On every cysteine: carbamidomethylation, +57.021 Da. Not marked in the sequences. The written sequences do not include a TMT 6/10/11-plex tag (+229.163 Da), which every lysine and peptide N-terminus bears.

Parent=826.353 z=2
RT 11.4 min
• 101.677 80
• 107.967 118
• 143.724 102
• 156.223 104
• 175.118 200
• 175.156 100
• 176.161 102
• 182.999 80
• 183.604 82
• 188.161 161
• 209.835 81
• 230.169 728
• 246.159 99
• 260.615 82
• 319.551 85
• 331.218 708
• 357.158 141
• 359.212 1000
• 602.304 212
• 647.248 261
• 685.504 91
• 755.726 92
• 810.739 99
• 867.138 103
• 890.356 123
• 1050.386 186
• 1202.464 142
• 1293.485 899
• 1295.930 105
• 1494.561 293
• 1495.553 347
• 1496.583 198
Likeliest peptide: EPGCGCCPVCAR (90%)
Chemical formula: C61[13C]4H107N20[15N]O21S4
Monoisotopic mass: 1650.6938 Da
Cleavages seen: 5 of 11
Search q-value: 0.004
Ion assignments:
175.118  y1
246.159  y2
602.304  y5
1293.485  y11
647.248  y11^2
359.212  b1
890.356  b6
1050.386  b7
331.218  a1
357.158  internal CPV
230.169  whole tag

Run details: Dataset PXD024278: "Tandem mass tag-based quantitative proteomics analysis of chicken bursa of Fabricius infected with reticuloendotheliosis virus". The sample comes from Gallus gallus. Conditions of this sample: strain: specific-pathogen-free chicken; material: bursa of Fabricius; fraction: 8. Proteolytic enzyme: trypsin. Note that the data were acquired on Q Exactive Plus with HCD fragmentation.